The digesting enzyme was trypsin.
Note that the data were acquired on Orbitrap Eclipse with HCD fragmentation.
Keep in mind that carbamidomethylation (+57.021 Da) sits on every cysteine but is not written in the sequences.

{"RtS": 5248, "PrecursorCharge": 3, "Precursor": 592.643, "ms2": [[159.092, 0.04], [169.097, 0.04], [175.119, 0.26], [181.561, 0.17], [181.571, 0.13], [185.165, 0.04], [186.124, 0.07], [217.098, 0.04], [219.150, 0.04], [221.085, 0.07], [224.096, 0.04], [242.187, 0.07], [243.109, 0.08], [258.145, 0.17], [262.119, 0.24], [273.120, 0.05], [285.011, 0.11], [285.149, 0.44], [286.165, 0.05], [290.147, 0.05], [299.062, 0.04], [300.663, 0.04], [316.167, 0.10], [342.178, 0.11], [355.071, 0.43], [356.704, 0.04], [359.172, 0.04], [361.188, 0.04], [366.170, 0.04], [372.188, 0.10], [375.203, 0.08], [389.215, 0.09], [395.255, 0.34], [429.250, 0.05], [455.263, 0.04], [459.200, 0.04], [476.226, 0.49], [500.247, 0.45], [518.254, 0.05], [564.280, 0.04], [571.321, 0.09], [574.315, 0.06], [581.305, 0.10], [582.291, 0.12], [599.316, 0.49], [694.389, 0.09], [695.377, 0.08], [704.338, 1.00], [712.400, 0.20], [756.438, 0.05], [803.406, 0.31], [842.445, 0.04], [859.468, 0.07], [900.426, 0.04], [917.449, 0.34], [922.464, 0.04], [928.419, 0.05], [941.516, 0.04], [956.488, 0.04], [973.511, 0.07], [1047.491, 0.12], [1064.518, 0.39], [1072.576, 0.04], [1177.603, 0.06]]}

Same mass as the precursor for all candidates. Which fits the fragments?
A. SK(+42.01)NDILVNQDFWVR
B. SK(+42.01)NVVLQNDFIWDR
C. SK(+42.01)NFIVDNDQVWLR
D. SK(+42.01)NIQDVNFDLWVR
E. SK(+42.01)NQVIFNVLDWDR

Candidate E: SK(+42.01)NQVIFNVLDWDR. b and y ions that find a matching peak: 3 for A, 5 for B, 3 for C, 4 for D and 17 for E.

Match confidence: 0.90
Other candidates: (+42.01)-SKNQVIFNVLDWDR 0.05
Interpreted peaks under the best match: 159.092 -> imm W, 175.119 -> y(1), 243.109 -> int NQ, 258.145 -> b(2), 262.119 -> int FN, 273.120 -> y(2)-NH3, 290.147 -> y(2), 342.178 -> int NQV, 356.704 -> b(6)(2+), 361.188 -> int FNV, 372.188 -> b(3), 375.203 -> int IFN, 455.263 -> int NQVI, 459.200 -> y(3)-NH3, 476.226 -> y(3), 500.247 -> b(4), 571.321 -> a(5), 581.305 -> b(5)-H2O, 582.291 -> b(5)-NH3, 599.316 -> b(5), 694.389 -> b(6)-H2O, 695.377 -> b(6)-NH3, 704.338 -> y(5), 712.400 -> b(6), 803.406 -> y(6), 842.445 -> b(7)-NH3, 859.468 -> b(7), 900.426 -> y(7)-NH3, 917.449 -> y(7), 956.488 -> b(8)-NH3, 973.511 -> b(8), 1047.491 -> y(8)-NH3, 1064.518 -> y(8), 1072.576 -> b(9), 1177.603 -> y(9)